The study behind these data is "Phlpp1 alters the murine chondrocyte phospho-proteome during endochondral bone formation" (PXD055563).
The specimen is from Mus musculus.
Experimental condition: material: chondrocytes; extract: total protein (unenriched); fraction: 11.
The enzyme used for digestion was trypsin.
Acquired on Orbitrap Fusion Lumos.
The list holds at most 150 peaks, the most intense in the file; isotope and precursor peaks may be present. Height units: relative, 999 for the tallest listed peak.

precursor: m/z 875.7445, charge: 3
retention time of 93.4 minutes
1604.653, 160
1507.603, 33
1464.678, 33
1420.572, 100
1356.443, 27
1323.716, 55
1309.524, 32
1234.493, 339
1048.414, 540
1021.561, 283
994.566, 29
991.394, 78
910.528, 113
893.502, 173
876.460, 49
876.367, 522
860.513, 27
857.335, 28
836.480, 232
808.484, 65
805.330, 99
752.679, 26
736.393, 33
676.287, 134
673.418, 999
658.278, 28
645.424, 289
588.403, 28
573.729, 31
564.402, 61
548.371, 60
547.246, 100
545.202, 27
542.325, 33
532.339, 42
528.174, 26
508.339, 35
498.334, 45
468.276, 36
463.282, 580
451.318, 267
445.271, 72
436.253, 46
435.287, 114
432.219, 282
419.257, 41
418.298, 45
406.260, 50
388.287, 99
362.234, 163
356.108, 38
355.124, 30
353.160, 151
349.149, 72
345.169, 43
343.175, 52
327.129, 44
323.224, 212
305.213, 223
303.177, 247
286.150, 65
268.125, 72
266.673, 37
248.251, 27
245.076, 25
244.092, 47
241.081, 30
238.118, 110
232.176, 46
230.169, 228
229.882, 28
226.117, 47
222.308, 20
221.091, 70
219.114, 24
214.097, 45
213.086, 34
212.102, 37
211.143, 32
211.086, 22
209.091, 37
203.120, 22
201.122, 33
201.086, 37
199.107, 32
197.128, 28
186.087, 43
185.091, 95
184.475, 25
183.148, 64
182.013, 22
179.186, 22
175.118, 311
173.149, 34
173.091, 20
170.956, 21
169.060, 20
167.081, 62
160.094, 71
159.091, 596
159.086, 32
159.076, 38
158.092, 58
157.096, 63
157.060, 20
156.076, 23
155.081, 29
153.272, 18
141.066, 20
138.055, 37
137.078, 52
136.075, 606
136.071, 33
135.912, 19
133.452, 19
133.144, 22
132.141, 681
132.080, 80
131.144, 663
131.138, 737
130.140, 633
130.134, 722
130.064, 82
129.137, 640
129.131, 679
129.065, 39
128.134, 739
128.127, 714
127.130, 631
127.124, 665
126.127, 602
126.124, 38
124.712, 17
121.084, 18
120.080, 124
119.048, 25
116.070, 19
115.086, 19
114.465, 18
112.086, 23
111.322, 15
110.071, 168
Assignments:
y1: 175.118
y2: 303.177
y3: 432.219
y4: 547.246
y5: 676.287
y6: 805.330
y8: 991.394
y9: 1048.414
y10: 1234.493
y11: 1420.572
y12: 1507.603
y13: 1604.653
b1: 362.234
b2: 463.282
b4: 673.418
b5: 836.480
b6: 893.502
b7: 1021.561
y1-NH3: 158.092
y2-NH3: 286.150
y5-H2O: 658.278
b2-H2O: 445.271
b3-H2O: 542.325
a2: 435.287
a3: 532.339
a4: 645.424
a5: 808.484
internal PS-CO: 157.096
internal PS-H2O: 167.081
internal AE-CO: 173.091
internal PL-CO: 183.148
internal PS: 185.091
internal GQ: 186.087
internal TP: 199.107
internal AE: 201.086
internal PL: 211.143
internal YG: 221.091
internal QP: 226.117
internal GDA: 244.092
internal ED: 245.076
internal YGQ: 349.149
Imm-R-NH3: 112.086
Imm-Y: 136.075
Imm-W: 159.091
intact tag: 305.213
tag reporter: 126.124
tag reporter: 126.127
tag reporter: 127.124
tag reporter: 127.130
tag reporter: 128.127
tag reporter: 128.134
tag reporter: 129.131
tag reporter: 129.137
tag reporter: 130.134
tag reporter: 130.140
tag reporter: 131.138
tag reporter: 131.144
tag reporter: 132.141
tag reporter: 133.144
Imm-Y 13C: 137.078
Imm-W 13C: 160.094
Interpretation: [TMTpro]-GTPLYGQPSWWGDAEEDEQR 99%
PTMs: a TMTpro tag on the N-terminus
Formula: C110[13C]7H166N28[15N]2O39
Calculated mass: 2624.2104 Da
Matched intensity: 79%
From protein: Centrosomal protein of 170 kDa (Cep170, Q6A065)
Position in protein: 172-191
Protein's organism: Mus musculus
Order taken from the database: P3-L4, D13-A14